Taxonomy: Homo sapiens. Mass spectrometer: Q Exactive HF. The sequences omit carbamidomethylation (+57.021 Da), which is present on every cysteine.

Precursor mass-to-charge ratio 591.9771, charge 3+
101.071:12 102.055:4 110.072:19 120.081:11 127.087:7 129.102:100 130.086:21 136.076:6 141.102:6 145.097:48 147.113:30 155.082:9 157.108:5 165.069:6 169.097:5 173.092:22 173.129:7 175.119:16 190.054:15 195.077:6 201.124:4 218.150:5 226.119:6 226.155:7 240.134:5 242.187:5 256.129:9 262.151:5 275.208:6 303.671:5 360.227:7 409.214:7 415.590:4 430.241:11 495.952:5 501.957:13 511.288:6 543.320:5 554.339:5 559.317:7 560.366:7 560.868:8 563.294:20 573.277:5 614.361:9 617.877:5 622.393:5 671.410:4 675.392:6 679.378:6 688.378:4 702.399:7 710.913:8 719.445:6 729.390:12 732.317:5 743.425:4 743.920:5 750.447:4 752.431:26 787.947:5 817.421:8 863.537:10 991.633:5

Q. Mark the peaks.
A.
147.113 → y1 +K
275.208 → y2 +K
622.393 → y5 +FSL
750.447 → y6 +Q
863.537 → y7 +L
991.633 → y8 +K
560.366 → y9(2+) +K
617.877 → y10(2+) +D
675.392 → y11(2+) +D
710.913 → y12(2+) +A
173.092 → b2 +TA
129.102 → y1-H2O
130.086 → y1-NH3
702.399 → y12-NH3(2+)
752.431 → y13-H3PO4(2+)
787.947 → y14-H3PO4(2+)
155.082 → b2-H2O
256.129 → b3-H3PO4
145.097 → a2
559.317 → p-H3PO4(3+)
101.071 → imm Q
120.081 → imm F
560.868 → y9(2+) 13C

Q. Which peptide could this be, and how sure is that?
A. TAT[+79.9663]ADDKKLQFSLKK, 0.99

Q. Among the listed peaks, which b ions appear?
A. b2.